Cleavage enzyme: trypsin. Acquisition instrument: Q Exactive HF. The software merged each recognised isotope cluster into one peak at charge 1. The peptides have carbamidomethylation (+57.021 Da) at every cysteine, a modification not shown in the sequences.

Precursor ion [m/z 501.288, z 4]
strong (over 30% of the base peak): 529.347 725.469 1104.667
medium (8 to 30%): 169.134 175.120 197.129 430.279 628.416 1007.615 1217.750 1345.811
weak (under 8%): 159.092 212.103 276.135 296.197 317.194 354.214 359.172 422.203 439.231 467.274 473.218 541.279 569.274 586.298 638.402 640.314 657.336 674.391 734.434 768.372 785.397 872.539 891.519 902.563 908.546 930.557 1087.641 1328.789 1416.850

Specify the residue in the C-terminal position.
Arginine, symbol R.

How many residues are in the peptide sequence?
Length: 19 residues.

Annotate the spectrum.
m/z 175.12: y1 +R
m/z 638.40: y6
m/z 908.55: y8 +NR
m/z 1007.62: y9 +V
m/z 1104.67: y10 +P
m/z 1217.75: y11 +I
m/z 1345.81: y12 +Q
m/z 1416.85: y13 +A
m/z 439.23: b5
m/z 586.30: b6 +F
m/z 657.34: b7 +A
m/z 785.40: b8 +Q
m/z 354.21: y3-NH3
m/z 891.52: y8-NH3
m/z 1087.64: y10-NH3
m/z 1328.79: y12-NH3
m/z 422.20: b5-NH3
m/z 569.27: b6-NH3
m/z 640.31: b7-NH3
m/z 768.37: b8-NH3
m/z 169.13: int PV-CO
m/z 197.13: int PV
m/z 212.10: int PN
m/z 359.17: int PNF
m/z 467.27: int PVNR

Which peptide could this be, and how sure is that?
LGGPNFAQIPVNRPVAPVR
Reliability: 0.99
Runners-up: nothing close

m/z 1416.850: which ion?
That peak, m/z 1416.850, is y13: the last 13 residues (AQIPVNRPVAPVR), charge 1+.

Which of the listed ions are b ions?
b5, b6, b7 and b8.

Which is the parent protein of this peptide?
Catalase (katE, A0ABY3ZCM1), residues 365 to 383.

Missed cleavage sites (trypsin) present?
None.